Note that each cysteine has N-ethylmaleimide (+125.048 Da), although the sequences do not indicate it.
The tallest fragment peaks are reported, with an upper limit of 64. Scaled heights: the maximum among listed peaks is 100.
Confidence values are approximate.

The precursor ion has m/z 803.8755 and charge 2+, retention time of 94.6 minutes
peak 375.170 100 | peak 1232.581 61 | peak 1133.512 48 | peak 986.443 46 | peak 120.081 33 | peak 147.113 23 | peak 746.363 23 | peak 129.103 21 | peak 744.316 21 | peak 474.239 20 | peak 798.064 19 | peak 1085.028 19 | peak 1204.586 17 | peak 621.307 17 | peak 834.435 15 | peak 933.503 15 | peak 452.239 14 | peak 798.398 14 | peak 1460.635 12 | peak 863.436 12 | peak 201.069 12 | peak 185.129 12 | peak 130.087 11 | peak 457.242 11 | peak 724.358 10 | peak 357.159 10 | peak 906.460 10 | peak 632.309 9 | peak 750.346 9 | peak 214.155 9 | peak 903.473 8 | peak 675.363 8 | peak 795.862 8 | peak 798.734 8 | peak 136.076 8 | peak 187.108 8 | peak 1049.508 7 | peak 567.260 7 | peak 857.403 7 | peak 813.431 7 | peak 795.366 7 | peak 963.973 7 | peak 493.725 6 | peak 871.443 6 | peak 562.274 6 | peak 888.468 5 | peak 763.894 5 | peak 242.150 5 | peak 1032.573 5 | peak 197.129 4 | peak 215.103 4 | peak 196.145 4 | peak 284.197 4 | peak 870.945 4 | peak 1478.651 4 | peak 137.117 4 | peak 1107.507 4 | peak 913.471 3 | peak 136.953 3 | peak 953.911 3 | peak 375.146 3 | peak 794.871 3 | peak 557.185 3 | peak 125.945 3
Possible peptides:
1. DVEREDIEFVCK [99%]
Modifications: only the fixed ones
Monoisotopic mass: 1605.7345 Da
Backbone bonds with an ion: 10 of 11
Protein: T-complex protein 1 subunit delta (CCT4, Q9VK69)
Location: 321-332
Species: Drosophila melanogaster
Measured neutral mass: 1605.736 Da
Residues whose order the peaks leave open: E5-D6
Ion assignments: 375.170 [y2]; 1232.581 [b10]; 1133.512 [b9]; 986.443 [b8]; 120.081 [immonium F]; 147.113 [y1]; 746.363 [y11^2]; 129.103 [y1-18]; 744.316 [b6]; 474.239 [y3]; 1204.586 [a10]; 621.307 [y4]; 1460.635 [b11]; 863.436 [y6]; 130.087 [y1-17]; 357.159 [y2-18]; 632.309 [y9^2]; 750.346 [y5]; 795.862 [precursor-17^2 M+1]; 187.108 [a2]; 567.260 [b9^2]; 857.403 [b7]; 795.366 [precursor-17^2]; 493.725 [b8^2]; 215.103 [b2]; 1107.507 [y8]; 794.871 [precursor-18^2]

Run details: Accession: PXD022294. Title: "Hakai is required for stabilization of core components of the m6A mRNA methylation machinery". Species: Drosophila melanogaster. Recorded for this sample: strain: S2R+; material: cells; silac mix: Hakai knockdown (heavy) vs lacZ control knockdown (light), forward. The protease used was trypsin. Acquisition: HCD on Q Exactive Plus.